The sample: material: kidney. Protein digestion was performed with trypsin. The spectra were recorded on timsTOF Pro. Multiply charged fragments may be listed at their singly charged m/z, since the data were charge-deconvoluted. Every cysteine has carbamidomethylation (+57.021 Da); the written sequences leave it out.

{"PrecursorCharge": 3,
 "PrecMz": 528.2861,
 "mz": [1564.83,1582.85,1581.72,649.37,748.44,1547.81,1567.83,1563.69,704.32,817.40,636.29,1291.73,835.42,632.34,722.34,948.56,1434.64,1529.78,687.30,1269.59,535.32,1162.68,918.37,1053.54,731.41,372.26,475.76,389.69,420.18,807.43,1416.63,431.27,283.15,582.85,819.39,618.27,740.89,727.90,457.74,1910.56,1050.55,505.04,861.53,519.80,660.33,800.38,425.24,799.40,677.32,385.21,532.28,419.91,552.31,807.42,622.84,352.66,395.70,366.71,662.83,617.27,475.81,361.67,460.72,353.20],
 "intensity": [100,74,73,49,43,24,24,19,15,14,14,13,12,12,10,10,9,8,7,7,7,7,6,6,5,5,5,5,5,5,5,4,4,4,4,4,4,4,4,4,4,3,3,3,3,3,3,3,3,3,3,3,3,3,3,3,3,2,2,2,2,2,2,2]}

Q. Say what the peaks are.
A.
- 372.26: y3
- 535.32: y4
- 649.37: y5
- 748.44: y6
- 861.53: y7
- 431.27: y7^2
- 948.56: y8
- 1162.68: y9
- 1291.73: y10
- 727.90: y11^2
- 722.34: b5
- 361.67: b5^2
- 835.42: b6
- 632.34: y5-NH3
- 731.41: y6-NH3
- 618.27: b4-NH3
- 704.32: b5-H2O
- 352.66: b5-H2O^2
- 817.40: b6-H2O
- 807.42: a6
- 1582.85: parent

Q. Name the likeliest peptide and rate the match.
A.
1. QYEK[hydroxyisobutyryl]SIVNYKPK - highly likely

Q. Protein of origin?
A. Alpha-actinin-1 (Actn1, Q7TPR4), residues 673 to 684.

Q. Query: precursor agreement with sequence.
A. The m/z should be 528.2874 in theory, so the error is -2.4 ppm.

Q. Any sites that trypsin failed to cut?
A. No site was missed.

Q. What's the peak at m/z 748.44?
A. m/z 748.44 is identified as y6, representing the last 6 residues (VNYKPK), charge 1+.